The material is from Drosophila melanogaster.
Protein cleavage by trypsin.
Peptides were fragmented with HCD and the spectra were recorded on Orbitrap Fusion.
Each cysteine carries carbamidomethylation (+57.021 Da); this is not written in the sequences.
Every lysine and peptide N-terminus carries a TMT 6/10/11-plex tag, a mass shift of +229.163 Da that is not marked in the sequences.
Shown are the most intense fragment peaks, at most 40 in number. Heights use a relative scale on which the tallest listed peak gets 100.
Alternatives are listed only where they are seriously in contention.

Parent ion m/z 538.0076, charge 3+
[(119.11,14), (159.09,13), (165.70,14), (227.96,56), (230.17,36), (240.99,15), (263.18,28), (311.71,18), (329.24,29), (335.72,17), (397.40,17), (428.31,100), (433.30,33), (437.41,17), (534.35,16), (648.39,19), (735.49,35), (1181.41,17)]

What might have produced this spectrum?
VVPPILTETGK (99%)

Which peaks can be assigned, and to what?
- y2, 433.30
- y3, 534.35
- b1, 329.24
- b2, 428.31
- b5, 735.49
- intact tag, 230.17

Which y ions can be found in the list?
y2 and y3.